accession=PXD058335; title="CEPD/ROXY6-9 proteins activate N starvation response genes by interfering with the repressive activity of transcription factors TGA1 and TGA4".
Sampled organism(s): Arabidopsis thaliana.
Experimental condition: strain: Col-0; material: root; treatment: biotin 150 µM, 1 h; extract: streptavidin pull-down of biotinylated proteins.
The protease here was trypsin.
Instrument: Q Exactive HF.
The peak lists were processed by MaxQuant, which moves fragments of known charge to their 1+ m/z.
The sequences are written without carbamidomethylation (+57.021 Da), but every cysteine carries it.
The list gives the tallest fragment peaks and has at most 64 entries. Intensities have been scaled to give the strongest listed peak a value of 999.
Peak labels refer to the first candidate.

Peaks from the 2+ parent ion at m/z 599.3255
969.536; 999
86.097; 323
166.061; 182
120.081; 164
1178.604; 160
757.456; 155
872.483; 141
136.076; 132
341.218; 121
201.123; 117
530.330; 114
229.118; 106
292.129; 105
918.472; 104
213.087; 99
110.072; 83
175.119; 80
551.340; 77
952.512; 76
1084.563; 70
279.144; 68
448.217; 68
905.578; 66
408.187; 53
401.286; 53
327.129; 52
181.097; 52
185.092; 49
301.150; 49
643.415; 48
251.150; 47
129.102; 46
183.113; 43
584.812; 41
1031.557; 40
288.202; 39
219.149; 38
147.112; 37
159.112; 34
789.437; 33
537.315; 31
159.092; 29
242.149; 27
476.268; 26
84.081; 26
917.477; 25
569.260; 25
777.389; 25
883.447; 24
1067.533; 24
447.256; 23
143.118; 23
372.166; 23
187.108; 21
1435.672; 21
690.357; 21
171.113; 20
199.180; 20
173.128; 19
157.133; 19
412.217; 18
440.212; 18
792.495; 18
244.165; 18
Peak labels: 86.097 imm. L/I, 175.119 y1, 185.092 internal-DP-CO, 201.123 a2, 213.087 internal-DP, 229.118 b2, 288.202 y2, 327.129 internal-PDN, 401.286 y3, 440.212 internal-PDNL, 476.268 y8-H2O²⁺, 530.330 y4, 569.260 internal-PDNLE, 643.415 y5, 757.456 y6, 872.483 y7, 952.512 y8-NH3, 969.536 y8, 1067.533 y9-NH3, 1084.563 y9
Proposed sequence: IDPDNLEILR
Probability correct: 99%
Competing matches: none
Mods: none
Formula: C52H88N14O18
Calculated monoisotopic mass: 1196.6401 Da
Precursor mass error: -3.0 ppm
Intensity explained: 53%
Backbone bonds with an ion: 9 of 9
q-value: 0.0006
Order taken from the database: none